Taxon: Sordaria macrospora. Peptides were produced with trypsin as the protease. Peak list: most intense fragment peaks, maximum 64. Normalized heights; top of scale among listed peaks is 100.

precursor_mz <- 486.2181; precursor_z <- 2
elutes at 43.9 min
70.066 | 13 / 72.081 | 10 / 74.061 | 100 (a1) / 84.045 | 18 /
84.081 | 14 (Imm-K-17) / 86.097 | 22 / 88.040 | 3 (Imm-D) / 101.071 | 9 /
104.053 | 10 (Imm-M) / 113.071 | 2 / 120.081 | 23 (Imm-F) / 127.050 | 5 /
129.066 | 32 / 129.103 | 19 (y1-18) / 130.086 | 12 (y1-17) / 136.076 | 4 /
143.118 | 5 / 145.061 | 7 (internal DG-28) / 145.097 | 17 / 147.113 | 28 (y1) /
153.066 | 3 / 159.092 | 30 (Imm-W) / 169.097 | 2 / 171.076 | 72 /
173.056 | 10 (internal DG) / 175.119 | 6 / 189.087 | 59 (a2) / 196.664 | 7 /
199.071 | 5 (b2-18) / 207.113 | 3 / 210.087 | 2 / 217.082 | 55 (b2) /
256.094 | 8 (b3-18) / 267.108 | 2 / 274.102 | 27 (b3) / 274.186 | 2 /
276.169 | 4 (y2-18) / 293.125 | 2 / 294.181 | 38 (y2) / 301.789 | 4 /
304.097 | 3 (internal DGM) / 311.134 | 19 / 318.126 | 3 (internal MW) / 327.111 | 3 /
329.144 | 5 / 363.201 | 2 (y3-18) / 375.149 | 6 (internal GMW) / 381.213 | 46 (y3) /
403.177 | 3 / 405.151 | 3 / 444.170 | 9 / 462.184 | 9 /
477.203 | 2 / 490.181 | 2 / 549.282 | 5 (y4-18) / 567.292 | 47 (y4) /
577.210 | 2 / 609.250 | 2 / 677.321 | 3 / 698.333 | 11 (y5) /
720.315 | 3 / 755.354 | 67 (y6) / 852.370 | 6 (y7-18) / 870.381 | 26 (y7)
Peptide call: TDGMWSFK 99%
PTMs: none
Precursor error: -0.2 ppm
Share of listed intensity explained: 69%
Backbone bonds with an ion: 7 of 7
Protein: Dynein light chain (SMACR_06309, A0A8S9A3J0)
Neutral mass: 970.422 Da
Residues whose order the peaks leave open: none